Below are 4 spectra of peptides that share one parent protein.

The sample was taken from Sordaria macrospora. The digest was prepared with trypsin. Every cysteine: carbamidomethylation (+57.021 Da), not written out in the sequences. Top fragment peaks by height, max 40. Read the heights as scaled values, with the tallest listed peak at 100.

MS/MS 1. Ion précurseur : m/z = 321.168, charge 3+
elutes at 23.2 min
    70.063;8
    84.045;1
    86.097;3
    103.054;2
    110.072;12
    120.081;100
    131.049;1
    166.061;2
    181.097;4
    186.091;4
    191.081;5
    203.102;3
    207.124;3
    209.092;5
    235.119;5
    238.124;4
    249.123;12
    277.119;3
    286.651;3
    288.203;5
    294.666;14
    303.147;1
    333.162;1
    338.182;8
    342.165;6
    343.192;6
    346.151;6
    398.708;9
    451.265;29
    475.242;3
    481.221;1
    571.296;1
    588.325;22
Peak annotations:
- 288.203: y2 +RL
- 451.265: y3 +Y
- 588.325: y4 +H
- 294.666: y4²⁺
- 343.192: y5²⁺ +P
- 277.119: b2 +FE
- 571.296: y4-NH3
- 398.708: y6-H2O²⁺
- 249.123: a2
- 207.124: int. PH-CO
- 235.119: int. PH
- 70.063: Imm-P
- 84.045: Imm-E-H2O
- 86.097: Imm-L/I
- 110.072: Imm-H
- 120.081: Imm-F
Likeliest peptide: FEPHYRL
ID confidence: good
Not ruled out: n/a

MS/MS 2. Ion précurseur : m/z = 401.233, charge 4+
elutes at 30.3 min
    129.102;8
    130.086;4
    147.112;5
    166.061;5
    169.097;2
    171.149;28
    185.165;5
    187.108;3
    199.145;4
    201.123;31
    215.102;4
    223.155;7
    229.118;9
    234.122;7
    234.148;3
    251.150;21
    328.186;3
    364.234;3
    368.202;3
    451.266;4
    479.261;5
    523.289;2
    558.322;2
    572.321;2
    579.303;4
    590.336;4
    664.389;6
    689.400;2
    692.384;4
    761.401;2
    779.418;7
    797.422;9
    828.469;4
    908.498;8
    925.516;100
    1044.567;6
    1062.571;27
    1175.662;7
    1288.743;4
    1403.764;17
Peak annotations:
- 147.112: y1 +K
- 234.148: y2 +S
- 558.322: y5 +PNI
- 828.469: y7 +NR
- 925.516: y8 +P
- 1062.571: y9 +H
- 1175.662: y10 +L
- 1288.743: y11 +I
- 1403.764: y12 +D
- 199.145: b2 +VV
- 129.102: y1-H2O
- 130.086: y1-NH3
- 908.498: y8-NH3
- 1044.567: y9-H2O
- 523.289: y9-NH3²⁺
- 171.149: a2
- 187.108: int. VD-CO
- 201.123: int. IS
- 215.102: int. VD
- 223.155: int. LH-CO
- 229.118: int. DI
- 251.150: int. LH
- 328.186: int. VDI
- 364.234: int. ILH
- 368.202: int. PNR
- 479.261: int. DILH
- 692.384: int. PNRPNI
Likeliest peptide: VVDILHPNRPNISK
ID confidence: firm
Not ruled out: n/a

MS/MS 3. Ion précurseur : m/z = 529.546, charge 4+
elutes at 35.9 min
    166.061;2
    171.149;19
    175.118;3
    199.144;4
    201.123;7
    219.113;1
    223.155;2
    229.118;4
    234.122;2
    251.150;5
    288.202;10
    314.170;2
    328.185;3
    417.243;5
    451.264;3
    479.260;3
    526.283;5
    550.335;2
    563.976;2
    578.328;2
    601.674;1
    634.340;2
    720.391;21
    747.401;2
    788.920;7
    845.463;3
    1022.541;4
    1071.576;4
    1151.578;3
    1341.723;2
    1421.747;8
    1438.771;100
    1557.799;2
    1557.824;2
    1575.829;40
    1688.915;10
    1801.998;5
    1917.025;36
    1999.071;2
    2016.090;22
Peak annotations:
- 175.118: y1 +R
- 288.202: y2 +L
- 417.243: y3 +E
- 747.401: y6 +SKD
- 1071.576: y9 +PNI
- 1341.723: y11 +NR
- 1438.771: y12 +P
- 1575.829: y13 +H
- 1688.915: y14 +L
- 1801.998: y15 +I
- 1917.025: y16 +D
- 2016.090: y17 +V
- 199.144: b2 +VV
- 314.170: b3 +D
- 1421.747: y12-NH3
- 1557.824: y13-H2O
- 1999.071: y17-NH3
- 171.149: a2
- 201.123: int. IS
- 223.155: int. LH-CO
- 229.118: int. DI
- 251.150: int. LH
- 328.185: int. VDI
- 479.260: int. DILH
Likeliest peptide: VVDILHPNRPNISKDELR
ID confidence: firm
Not ruled out: n/a

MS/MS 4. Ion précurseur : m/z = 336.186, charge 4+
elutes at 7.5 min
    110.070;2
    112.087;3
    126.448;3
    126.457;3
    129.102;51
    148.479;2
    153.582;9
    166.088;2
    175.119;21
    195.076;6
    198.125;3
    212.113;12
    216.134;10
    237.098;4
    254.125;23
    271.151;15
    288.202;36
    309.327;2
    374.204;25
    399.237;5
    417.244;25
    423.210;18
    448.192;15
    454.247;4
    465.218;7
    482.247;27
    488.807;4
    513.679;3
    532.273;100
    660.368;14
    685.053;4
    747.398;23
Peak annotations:
- 175.119: y1 +R
- 288.202: y2 +L
- 417.244: y3 +E
- 532.273: y4 +D
- 660.368: y5 +K
- 747.398: y6 +S
- 374.204: y6²⁺
- 271.151: b2 +NR
- 482.247: b4 +PN
- 399.237: y3-H2O
- 254.125: b2-NH3
- 465.218: b4-NH3
- 454.247: b8-H2O²⁺
- 198.125: int. SK-H2O
- 216.134: int. SK
- 112.087: Imm-R-NH3
Likeliest peptide: NRPNISKDELR
ID confidence: firm
Not ruled out: n/a

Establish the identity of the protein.
40S ribosomal protein S24 (SMACR_06911, A0A8S8ZZP5).

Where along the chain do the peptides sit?
VVDILHPNRPNISK (27-40), VVDILHPNRPNISKDELR (27-44), NRPNISKDELR (34-44), FEPHYRL (88-94).

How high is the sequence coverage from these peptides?
25 of 136 residues, which is 18%.